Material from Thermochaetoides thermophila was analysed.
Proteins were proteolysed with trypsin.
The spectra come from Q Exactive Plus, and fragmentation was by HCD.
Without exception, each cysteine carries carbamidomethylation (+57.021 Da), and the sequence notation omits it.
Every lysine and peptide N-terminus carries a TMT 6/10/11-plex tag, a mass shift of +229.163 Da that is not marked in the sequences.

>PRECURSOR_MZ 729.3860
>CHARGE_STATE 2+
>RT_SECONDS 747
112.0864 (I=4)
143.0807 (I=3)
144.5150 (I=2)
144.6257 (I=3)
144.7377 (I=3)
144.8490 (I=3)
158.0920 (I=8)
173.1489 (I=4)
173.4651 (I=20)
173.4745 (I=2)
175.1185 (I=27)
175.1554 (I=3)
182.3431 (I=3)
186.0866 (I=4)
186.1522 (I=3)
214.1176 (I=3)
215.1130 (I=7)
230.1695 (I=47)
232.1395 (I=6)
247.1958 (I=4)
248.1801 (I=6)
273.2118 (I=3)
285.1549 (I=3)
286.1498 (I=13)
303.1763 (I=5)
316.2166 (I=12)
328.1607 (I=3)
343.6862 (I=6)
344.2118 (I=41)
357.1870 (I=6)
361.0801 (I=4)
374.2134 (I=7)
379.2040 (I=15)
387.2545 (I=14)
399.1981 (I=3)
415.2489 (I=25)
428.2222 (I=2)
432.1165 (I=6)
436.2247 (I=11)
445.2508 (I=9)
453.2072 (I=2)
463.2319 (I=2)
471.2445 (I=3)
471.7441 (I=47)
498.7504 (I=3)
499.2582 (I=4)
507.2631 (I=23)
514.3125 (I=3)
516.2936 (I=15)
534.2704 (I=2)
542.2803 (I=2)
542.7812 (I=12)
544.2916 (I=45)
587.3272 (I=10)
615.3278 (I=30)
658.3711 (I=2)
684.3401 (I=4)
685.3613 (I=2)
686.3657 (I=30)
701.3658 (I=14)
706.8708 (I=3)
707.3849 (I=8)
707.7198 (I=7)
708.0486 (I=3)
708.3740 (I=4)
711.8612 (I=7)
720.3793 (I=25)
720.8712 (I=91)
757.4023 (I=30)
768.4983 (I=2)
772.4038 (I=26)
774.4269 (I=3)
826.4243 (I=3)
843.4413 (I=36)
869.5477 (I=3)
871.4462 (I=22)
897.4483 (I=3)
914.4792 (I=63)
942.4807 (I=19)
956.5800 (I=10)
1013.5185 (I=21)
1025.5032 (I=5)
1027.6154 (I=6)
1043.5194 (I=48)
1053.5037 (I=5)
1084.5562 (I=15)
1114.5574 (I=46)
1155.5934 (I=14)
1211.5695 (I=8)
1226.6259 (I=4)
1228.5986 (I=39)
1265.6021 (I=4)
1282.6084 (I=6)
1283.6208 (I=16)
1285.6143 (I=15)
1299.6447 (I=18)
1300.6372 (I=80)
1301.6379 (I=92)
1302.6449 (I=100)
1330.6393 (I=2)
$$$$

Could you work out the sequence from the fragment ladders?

The 2+ precursor at m/z 729.3860 corresponds to a neutral mass of 1456.757 Da.

y ladder, starting at 19.018 for water plus a proton, read from the C-terminus:
y1 175.1185: +156.1007 = R
y2 232.1395: +57.0210 = G
y3 303.1763: +71.0368 = A
y4 374.2134: +71.0371 = A
y5 445.2508: +71.0374 = A
y7 587.3272: +142.0764 = possibly A + A
y8 701.3658: +114.0386 = N
y9 772.4038: +71.0380 = A
y10 843.4413: +71.0375 = A
y11 914.4792: +71.0379 = A
y12 1043.5194: +129.0402 = E
y13 1114.5574: +71.0380 = A
What is left from the last y ion to MH+: 343.21 = N with the terminal +229.16

b series from the N-terminal end, starting value H+ (1.007):
b1 344.2118: +343.2045 = N with the terminal +229.16
b2 415.2489: +71.0371 = A
b3 544.2916: +129.0427 = E
b4 615.3278: +71.0362 = A
b5 686.3657: +71.0379 = A
b6 757.4023: +71.0366 = A
b7 871.4462: +114.0439 = N
b8 942.4807: +71.0345 = A
b9 1013.5185: +71.0378 = A
b10 1084.5562: +71.0377 = A
b11 1155.5934: +71.0372 = A
b12 1226.6259: +71.0325 = A
Last b ion to MH+ minus water: 213.13 = tentatively G + R, or N + V, order unknown

The peptide NAEAAANAAAAAGR is the match, with a theoretical mass of 1456.759 Da.

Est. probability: 0.99
Fragment assignments: y1 at 175.1185; y2 at 232.1395; y3 at 303.1763; y4 at 374.2134; y5 at 445.2508; y7 at 587.3272; y8 at 701.3658; y9 at 772.4038; y10 at 843.4413; y11 at 914.4792; y12 at 1043.5194; y13 at 1114.5574; b1 at 344.2118; b2 at 415.2489; b3 at 544.2916; b4 at 615.3278; b5 at 686.3657; b6 at 757.4023; b7 at 871.4462; b8 at 942.4807; b9 at 1013.5185; b10 at 1084.5562; b11 at 1155.5934; b12 at 1226.6259; y1-NH3 at 158.0920; y2-NH3 at 215.1130; y3-NH3 at 286.1498; y4-NH3 at 357.1870; y5-NH3 at 428.2222; y6-NH3 at 499.2582; y8-NH3 at 684.3401; y11-NH3 at 897.4483; y12-H2O at 1025.5032; a1 at 316.2166; a2 at 387.2545; a5 at 658.3711; prec-H2O(2+) at 720.3793; prec-NH3(2+) at 720.8712; int. AA at 143.0807; int. AN at 186.0866; int. AAA at 214.1176; int. AAAA at 285.1549; int. AAAN at 328.1607; immonium R-NH3 at 112.0864; intact tag at 230.1695